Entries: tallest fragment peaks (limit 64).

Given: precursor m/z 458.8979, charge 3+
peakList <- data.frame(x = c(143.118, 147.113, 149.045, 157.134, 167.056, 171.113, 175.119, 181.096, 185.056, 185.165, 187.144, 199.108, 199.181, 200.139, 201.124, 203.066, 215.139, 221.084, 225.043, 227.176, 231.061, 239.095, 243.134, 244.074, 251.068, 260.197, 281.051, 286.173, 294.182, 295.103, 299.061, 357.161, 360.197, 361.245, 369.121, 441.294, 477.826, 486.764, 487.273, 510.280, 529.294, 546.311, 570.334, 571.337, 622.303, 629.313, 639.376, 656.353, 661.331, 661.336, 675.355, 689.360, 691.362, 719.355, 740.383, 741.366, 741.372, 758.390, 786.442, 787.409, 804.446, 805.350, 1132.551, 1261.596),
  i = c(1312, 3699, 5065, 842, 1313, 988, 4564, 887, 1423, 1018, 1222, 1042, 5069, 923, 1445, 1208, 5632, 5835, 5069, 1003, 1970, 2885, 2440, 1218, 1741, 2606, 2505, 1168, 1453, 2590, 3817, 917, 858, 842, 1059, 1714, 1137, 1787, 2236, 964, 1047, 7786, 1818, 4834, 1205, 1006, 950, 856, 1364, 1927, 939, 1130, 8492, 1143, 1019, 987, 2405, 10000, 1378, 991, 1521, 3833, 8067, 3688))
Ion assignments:
mz,ion
175.119,y(1)
215.139,a(2)
243.134,b(2)
486.764,y(9)++
546.311,y(5)
661.336,y(6)
740.383,y(7)-H2O
741.366,y(7)-NH3
758.390,y(7)
1132.551,y(10)
1261.596,y(11)
Assignment: LEC(+57.02)TLPDGTGRR
Reliability: 0.99
Modified residues: carbamidomethylation on C3; Chemical formula: C55H95N19O20S; Explained intensity: 31%; From protein: Nidogen-2 (NID2, Q14112); Location: 1298-1309

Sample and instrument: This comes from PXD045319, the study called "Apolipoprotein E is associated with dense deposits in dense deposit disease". The sample material stems from Homo sapiens. Cleavage enzyme: trypsin.